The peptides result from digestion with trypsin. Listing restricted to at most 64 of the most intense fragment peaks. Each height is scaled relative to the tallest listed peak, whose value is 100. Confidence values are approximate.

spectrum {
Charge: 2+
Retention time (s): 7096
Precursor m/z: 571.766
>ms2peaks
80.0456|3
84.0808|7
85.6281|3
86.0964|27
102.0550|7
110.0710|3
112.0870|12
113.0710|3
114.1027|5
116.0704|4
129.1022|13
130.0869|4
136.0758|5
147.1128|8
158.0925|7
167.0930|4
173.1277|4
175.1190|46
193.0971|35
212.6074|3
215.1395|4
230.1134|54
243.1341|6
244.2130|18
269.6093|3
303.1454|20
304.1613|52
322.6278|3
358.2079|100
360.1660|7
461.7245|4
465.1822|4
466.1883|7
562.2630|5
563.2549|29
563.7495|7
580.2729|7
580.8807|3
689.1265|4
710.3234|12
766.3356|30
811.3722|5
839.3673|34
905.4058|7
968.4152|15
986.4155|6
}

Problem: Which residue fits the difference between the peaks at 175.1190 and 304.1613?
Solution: The spacing of 129.0423 matches glutamate (E), whose residue mass is 129.0426.

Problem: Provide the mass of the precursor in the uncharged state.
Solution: The m/z less the proton mass (1.00728), all multiplied by 2, is 1141.517 Da.

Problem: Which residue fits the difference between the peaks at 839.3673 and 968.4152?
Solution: The separation is 129.0479, consistent with glutamate (E) at residue mass 129.0426.

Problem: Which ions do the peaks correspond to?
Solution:
* 304.1613 = y2
* 175.1190 = y1
* 193.0971 = a1
* 839.3673 = b6
* 766.3356 = y6
* 563.2549 = b4
* 968.4152 = b7
* 710.3234 = b5
* 112.0870 = imm. R-17
* 580.2729 = y4
* 360.1660 = b2-17
* 905.4058 = y7-17
* 102.0550 = imm. E
* 158.0925 = y1-17
* 811.3722 = a6
* 136.0758 = imm. Y
* 562.2630 = y4-18
* 461.7245 = y7^2+

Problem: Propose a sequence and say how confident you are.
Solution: (+57.02)-YRGEFEER, 85% / anything else, 15%

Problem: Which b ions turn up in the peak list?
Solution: b4, b5, b6 and b7.